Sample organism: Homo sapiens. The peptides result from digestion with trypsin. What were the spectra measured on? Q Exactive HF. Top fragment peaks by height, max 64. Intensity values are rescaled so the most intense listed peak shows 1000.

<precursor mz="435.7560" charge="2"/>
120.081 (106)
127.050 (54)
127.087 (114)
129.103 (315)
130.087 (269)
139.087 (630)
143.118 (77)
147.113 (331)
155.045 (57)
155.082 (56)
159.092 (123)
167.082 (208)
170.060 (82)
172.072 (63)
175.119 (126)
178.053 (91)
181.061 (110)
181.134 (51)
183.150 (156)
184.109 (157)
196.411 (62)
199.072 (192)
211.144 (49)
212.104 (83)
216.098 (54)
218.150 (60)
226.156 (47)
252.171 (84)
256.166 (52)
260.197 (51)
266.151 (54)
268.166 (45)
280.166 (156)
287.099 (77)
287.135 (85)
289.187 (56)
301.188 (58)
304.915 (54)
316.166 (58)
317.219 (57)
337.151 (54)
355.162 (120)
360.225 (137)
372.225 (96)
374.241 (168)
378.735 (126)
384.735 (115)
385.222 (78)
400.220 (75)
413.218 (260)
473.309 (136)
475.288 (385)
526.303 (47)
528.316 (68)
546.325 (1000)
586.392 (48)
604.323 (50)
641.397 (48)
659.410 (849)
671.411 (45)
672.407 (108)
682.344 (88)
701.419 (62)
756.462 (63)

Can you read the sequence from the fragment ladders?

Precursor m/z 435.7560, charge 2+, neutral mass 869.497 Da.

For the y series, read from the C-terminus and start from water plus a proton (19.018):
y1 147.113: +128.095 = K
y2 260.197: +113.084 = L/I
y3 317.219: +57.022 = G
y4 374.241: +57.022 = G
y5 475.288: +101.047 = T
y6 546.325: +71.037 = A
y7 659.410: +113.085 = L/I
y8 756.462: +97.052 = P
Spacing between the final y ion and MH+: 114.04 = G with the terminal +57.02

The peptide in the match is (cam)-GPLATGGIK, at 869.497 Da by calculation. The steps do not tell L from I, so the letters chosen there are not shown by the ladders.

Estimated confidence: high, 85%
Marked peaks:
129.103	y1-18
130.087	y1-17
147.113	y1
183.150	int PL-28
184.109	a2
211.144	int PL
212.104	b2
216.098	int TGG
260.197	y2
287.135	int ATGG
317.219	y3
374.241	y4
378.735	y8(2+)
475.288	y5
528.316	y6-18
546.325	y6
641.397	y7-18
659.410	y7
756.462	y8